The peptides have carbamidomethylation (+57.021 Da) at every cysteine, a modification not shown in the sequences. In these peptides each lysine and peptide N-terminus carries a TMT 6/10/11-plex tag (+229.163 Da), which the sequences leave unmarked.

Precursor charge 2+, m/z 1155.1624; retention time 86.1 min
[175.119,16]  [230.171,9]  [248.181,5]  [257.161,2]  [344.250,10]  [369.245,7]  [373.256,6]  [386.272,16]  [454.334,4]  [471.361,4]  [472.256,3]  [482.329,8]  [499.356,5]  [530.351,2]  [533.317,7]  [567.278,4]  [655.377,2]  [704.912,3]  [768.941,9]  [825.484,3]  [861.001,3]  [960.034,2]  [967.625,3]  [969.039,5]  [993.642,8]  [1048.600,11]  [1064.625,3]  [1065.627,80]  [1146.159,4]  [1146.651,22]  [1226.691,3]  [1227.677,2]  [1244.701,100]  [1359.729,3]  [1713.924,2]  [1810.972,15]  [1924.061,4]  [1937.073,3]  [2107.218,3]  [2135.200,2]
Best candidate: RLPGPSLDPFVQIASEVVR
How sure: firm, 99%
Chemical formula: C102[13C]4H174N27[15N]O29
Calculated mass: 2308.3106 Da
Intensity explained: 88%
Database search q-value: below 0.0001
Protein match: Uncharacterized protein (Synpcc7942_0259, Q31RM8)
Protein's organism: Synechococcus elongatus
Neutral mass: 2308.310 Da
Residues the ladder does not order: G4-L7, P9-F10, S15-E16
Fragment ions:
y11	1244.70
b8	1065.63
prec-NH3 2+	1146.65
y1	175.12
b1	386.27
y17	1810.97
b8-NH3	1048.60
intact tag	230.17
b12 2+	768.94
b2-NH3	482.33
y3	373.26
b2	499.36
b16 2+	969.04
a2	471.36
y18	1924.06
prec-H2O 2+	1146.16
internal-PGPSLD	567.28
internal-PFVQ	472.26
b14 2+	861.00
b13 2+	825.48
a18	2107.22
y12	1359.73
y11-H2O	1226.69
b16	1937.07
b11 2+	704.91
y2-NH3	257.16
b16-H2O 2+	960.03
b10 2+	655.38
b18	2135.20
y11-NH3	1227.68
y16	1713.92

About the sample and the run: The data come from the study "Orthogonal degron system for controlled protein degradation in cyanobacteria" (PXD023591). The sample derives from Synechococcus elongatus PCC 7942 = FACHB-805. Sample conditions: strain: PCC 7942; method: TMT labelling, nanoLC-MS/MS Q Exactive HF-X, HCD DDA; mixed conditions: uninduced, 2 h induced, 4 h induced degron system (3 replicates each). Proteolysis: trypsin.